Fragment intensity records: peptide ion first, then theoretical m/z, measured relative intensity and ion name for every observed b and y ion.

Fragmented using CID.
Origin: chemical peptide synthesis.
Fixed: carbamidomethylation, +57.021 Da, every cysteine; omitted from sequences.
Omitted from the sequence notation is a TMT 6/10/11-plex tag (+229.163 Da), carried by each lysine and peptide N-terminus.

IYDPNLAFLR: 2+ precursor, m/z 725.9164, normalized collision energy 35
343.254; 7 = b1
506.318; 4 = b2
619.393; 1 = y5
621.345; 86 = b3
830.488; 100 = y7
832.440; 6 = b5
945.524; 4 = b6
1016.561; 5 = b7
1108.579; 9 = y9
1163.630; 3 = b8
1276.714; 4 = b9

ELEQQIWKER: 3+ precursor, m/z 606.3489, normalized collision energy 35
175.119; 6 = y1
331.213; 9 = y3++
359.213; 24 = b1
424.253; 15 = y4++
472.297; 39 = b2
480.795; 12 = y5++
544.824; 9 = y6++
601.339; 27 = b3
608.854; 18 = y7++
661.419; 6 = y3
673.375; 18 = y8++
729.398; 45 = b4
757.443; 24 = b8++
821.964; 100 = b9++
847.499; 18 = y4
857.457; 33 = b5
960.583; 6 = y5
970.541; 15 = b6
1156.620; 3 = b7

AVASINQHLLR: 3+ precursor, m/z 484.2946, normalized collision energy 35
175.119; 17 = y1
201.147; 3 = y3++
269.677; 22 = y4++
288.203; 31 = y2
301.207; 4 = b1
333.706; 12 = y5++
390.727; 68 = y6++
400.276; 13 = b2
401.287; 66 = y3
447.269; 21 = y7++
471.313; 86 = b3
490.785; 2 = y8++
526.304; 69 = y9++
538.346; 94 = y4
558.345; 100 = b4
575.838; 6 = y10++
582.340; 57 = b9++
638.882; 20 = b10++
666.405; 31 = y5
671.429; 44 = b5
780.448; 43 = y6
785.472; 17 = b6
913.530; 19 = b7

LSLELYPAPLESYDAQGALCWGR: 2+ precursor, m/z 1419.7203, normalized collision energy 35
430.286; 5 = b2
543.370; 9 = b3
578.250; 2 = y4
672.413; 57 = b4
691.334; 2 = y5
762.372; 1 = y6
785.497; 57 = b5
819.393; 5 = y7
947.452; 7 = y8
948.560; 60 = b6
1018.489; 62 = y9
1027.475; 2 = y18++
1045.613; 5 = b7
1116.650; 16 = b8
1133.516; 6 = y10
1205.081; 1 = y21++
1296.579; 5 = y11
1326.787; 4 = b10
1383.611; 14 = y12
1455.830; 3 = b11
1512.654; 6 = y13
1542.862; 2 = b12
1625.738; 2 = y14
1705.925; 3 = b13
1722.790; 26 = y15
1793.828; 6 = y16
1820.952; 19 = b14
1890.880; 100 = y17
1891.989; 70 = b15

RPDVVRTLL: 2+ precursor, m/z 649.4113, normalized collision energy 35
346.234; 1 = y3
386.271; 36 = b1
398.748; 2 = b5++
456.779; 10 = y8++
476.798; 17 = b6++
483.324; 2 = b2
502.335; 4 = y4
527.322; 11 = b7++
583.864; 58 = b8++
598.351; 93 = b3
601.403; 6 = y5
697.419; 4 = b4
700.472; 100 = y6
796.488; 3 = b5
815.499; 2 = y7
912.551; 64 = y8

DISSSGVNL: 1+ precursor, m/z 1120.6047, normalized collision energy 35
345.213; 12 = y3
458.281; 17 = b2
545.313; 18 = b3
632.345; 16 = b4
719.377; 20 = b5
776.415; 61 = y8
875.467; 100 = b7
989.510; 72 = b8

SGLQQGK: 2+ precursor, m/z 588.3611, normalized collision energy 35
317.202; 47 = b1
345.211; 16 = y4++
374.224; 38 = b2
376.276; 78 = y1
430.264; 4 = y6++
433.297; 100 = y2
487.308; 84 = b3
561.356; 93 = y3
615.366; 85 = b4
689.414; 68 = y4
743.425; 62 = b5
800.446; 18 = b6
802.498; 24 = y5
859.520; 74 = y6

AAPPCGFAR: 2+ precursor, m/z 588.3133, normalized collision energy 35
175.119; 5 = y1
246.156; 1 = y2
301.207; 55 = b1
354.168; 2 = y6++
372.244; 66 = b2
393.224; 2 = y3
402.695; 7 = y7++
450.246; 6 = y4
469.297; 7 = b3
566.350; 5 = b4
610.277; 2 = y5
707.329; 9 = y6
726.381; 11 = b5
783.402; 21 = b6
804.382; 100 = y7
875.419; 40 = y8
930.471; 14 = b7
1001.508; 16 = b8